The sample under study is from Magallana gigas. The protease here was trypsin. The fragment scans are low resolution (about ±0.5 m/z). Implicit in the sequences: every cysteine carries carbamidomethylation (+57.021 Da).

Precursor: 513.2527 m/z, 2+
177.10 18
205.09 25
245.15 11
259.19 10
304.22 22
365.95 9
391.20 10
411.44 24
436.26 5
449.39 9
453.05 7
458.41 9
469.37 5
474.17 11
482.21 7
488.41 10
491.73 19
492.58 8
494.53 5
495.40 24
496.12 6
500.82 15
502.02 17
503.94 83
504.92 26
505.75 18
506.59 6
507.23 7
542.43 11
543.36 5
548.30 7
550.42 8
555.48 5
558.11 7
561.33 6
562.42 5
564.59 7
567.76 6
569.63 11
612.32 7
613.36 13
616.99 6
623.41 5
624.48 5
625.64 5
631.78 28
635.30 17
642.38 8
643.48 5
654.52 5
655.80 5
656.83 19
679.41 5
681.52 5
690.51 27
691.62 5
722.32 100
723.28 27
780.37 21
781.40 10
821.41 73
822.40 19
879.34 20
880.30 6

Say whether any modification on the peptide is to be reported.
None to report.

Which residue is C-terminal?
K (lysine).

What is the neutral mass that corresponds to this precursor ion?
Subtract 1.00728 from the m/z and multiply the result by 2: 1024.491 Da.

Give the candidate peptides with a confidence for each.
GFVSDEMIK, firm, 99%

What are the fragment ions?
{"177.10": "a2", "205.09": "b2", "304.22": "b3", "391.20": "y3 or b4", "411.44": "y7 2+", "503.94": "precursor-H2O 2+", "635.30": "y5 or b6", "722.32": "y6", "723.28": "y6 M+1", "821.41": "y7", "822.40": "y7 M+1", "879.34": "b8", "880.30": "b8 M+1"}

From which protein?
NADH-cytochrome b5 reductase (A0A8W8MU76), residues 257 to 265 (shared; other genes: 4).

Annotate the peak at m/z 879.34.
Identity of m/z 879.34: b8 - the first 8 residues (GFVSDEMI), charge 1+.